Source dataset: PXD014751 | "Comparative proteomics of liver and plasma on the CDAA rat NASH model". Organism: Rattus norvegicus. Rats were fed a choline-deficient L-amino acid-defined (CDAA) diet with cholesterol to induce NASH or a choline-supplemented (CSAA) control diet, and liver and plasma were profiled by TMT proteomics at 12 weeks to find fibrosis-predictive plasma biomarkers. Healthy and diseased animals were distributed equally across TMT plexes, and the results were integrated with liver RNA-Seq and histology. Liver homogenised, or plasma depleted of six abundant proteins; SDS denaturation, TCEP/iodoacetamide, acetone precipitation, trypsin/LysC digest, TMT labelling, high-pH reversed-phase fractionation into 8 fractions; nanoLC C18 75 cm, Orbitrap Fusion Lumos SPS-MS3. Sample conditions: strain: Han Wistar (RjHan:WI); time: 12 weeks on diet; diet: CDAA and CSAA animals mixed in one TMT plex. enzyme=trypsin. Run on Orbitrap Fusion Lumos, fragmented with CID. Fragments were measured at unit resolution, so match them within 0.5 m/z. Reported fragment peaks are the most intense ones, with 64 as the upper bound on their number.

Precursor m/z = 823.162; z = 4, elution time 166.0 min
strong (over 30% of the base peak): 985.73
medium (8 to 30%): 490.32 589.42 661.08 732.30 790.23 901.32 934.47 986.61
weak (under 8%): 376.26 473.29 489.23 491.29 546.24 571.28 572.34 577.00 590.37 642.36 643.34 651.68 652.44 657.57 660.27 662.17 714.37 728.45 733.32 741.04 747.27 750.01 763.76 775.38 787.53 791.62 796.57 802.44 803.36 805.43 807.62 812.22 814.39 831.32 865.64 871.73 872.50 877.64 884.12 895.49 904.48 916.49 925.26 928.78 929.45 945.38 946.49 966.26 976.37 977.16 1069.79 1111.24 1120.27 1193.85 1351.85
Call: (tmt)-IDSNQEPYAHAASENIPATFEDAVNK(tmt) [secure]
Modified residues: a TMT 6/10/11-plex tag on the N-terminus and a TMT 6/10/11-plex tag on K26 | Formula: C138[13C]8H223N35[15N]2O49 | Matched intensity: 50% | Bond coverage: 10 of 25 | Protein match: Malic enzyme (Me2, A0A0G2K502) | Position in protein: 372-397 | Neutral mass: 3288.619 Da
Interpreted peaks: 985.73 -> b16^2+ | 490.32 -> y2 | 661.08 -> y10^2+ | 589.42 -> y3 | 1120.27 -> b19^2+ | 1069.79 -> b18^2+ | 376.26 -> y1 | 1193.85 -> b20^2+ | 491.29 -> y2 M+1 | 473.29 -> y2-17 | 775.38 -> y5 | 571.28 -> y3-18 | 904.48 -> y6 | 660.27 -> y4 | 916.49 -> b6 | 590.37 -> y3 M+1